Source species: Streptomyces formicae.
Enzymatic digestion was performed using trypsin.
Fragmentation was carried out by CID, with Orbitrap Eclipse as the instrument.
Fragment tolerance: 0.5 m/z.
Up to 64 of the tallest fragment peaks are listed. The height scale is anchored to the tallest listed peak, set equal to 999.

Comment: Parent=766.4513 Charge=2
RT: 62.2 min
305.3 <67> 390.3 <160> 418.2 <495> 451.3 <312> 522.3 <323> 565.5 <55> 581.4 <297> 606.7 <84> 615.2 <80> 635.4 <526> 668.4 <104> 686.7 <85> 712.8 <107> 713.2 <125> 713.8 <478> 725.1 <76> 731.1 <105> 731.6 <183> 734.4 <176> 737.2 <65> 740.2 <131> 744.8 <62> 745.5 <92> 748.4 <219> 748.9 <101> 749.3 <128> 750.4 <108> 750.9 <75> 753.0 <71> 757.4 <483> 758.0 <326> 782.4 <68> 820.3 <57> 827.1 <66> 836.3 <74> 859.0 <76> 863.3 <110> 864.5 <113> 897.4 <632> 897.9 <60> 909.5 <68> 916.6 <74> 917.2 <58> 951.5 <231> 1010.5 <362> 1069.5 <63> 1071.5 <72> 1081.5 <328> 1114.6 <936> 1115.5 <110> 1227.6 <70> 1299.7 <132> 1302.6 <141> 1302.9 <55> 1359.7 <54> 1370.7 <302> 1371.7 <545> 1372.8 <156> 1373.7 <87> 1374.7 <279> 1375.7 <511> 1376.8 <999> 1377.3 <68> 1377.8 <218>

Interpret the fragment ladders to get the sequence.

Charge 2+ and m/z 766.4513 put the neutral mass of the precursor at 1530.888 Da.

From the C-terminus, the y series, with water plus one proton (19.018) as its origin:
y1 451.3: +432.3 = K(+304.21)
y2 522.3: +71.0 = A
y3 635.4: +113.1 = L/I
y4 750.4: +115.0 = D
y5 864.5: +114.1 = N
y6 951.5: +87.0 = S
y7 1114.6: +163.1 = Y
Last y ion to whole peptide (MH+): 417.3 = L/I with the terminal +304.21

Take a proton (1.007) as the start and read the b series from the N-terminus:
b1 418.2: +417.2 = L/I with the terminal +304.21
b2 581.4: +163.2 = Y
b3 668.4: +87.0 = S
b4 782.4: +114.0 = N
b5 897.4: +115.0 = D
b6 1010.5: +113.1 = L/I
b7 1081.5: +71.0 = A
From the final b ion to the full peptide (MH+, water subtracted): 432.4 = K(+304.21)

Match = (tmtpro)-IYSNDIAK(tmtpro), mass (calc.) = 1530.890 Da. The masses do not tell L from I, so that choice is not read from the ladders.

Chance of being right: 0.99
Fragment ions:
y1	451.3
y2	522.3
y3	635.4
y4	750.4
y5	864.5
y6	951.5
y7	1114.6
b1	418.2
b2	581.4
b3	668.4
b4	782.4
b5	897.4
b6	1010.5
b7	1081.5
a1	390.3
prec-H2O 2+	757.4
y7 isotope	1115.5